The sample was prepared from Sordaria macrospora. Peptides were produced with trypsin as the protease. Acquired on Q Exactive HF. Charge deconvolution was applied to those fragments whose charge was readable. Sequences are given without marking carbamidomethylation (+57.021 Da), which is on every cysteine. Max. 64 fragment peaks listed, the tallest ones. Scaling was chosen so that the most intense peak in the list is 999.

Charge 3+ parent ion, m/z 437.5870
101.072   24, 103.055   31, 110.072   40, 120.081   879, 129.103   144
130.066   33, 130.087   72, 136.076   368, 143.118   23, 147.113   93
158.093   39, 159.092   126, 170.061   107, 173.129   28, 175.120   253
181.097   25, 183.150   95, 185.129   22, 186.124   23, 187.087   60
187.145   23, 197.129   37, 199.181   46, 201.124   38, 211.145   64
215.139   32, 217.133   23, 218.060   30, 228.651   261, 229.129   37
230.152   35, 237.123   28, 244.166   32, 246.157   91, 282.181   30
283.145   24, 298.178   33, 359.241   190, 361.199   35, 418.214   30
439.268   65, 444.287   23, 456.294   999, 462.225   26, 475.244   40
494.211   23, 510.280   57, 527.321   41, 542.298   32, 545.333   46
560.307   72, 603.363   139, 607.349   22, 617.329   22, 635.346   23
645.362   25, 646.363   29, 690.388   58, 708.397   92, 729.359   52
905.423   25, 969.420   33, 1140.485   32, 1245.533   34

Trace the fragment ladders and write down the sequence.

Precursor m/z = 437.5870, charge = 3+, neutral mass = 1309.739 Da.

y ions: C-terminus first, starting mass water plus a proton (19.018):
y1 175.120: +156.102 = R
y2 246.157: +71.037 = A
y3 359.241: +113.084 = L/I
y4 456.294: +97.053 = P
y5 603.363: +147.069 = F
Between the last y ion and the whole peptide (MH+): 707.38 = a gap (residues unknown)

Stepping through the b ions from the N-terminus, beginning from a proton (1.007):
b2 230.152: +229.145 = a gap consistent with K + T
b4 444.287: +214.135 = a gap consistent with L/I + T
b5 545.333: +101.046 = T
b6 708.397: +163.064 = Y

So far the sequence reads <gap 229.145><gap 214.135>TYFPLAR, with masses in place of the unread parts. Leu and Ile weigh the same, so both are written L.

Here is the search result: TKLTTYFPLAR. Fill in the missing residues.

TK weighs 229.143, for the gap of 229.145.
LT weighs 214.132, for the gap of 214.135.
Calculated mass 1309.739 Da; observed 1309.739 Da.

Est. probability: 0.98
Assigned peaks: 120.081: Imm-F, 136.076: Imm-Y, 158.093: y1-NH3, 175.120: y1, 183.150: int. PL-CO, 185.129: int. LA, 187.145: int. LT-CO, 197.129: int. LT-H2O, 211.145: int. PL, 215.139: int. LT, 228.651: y4^2, 229.129: y2-NH3, 230.152: b2, 246.157: y2, 282.181: int. PLA, 359.241: y3, 439.268: y4-NH3, 444.287: b4, 456.294: y4, 527.321: b5-H2O, 545.333: b5, 560.307: b10-NH3^2, 603.363: y5, 690.388: b6-H2O, 708.397: b6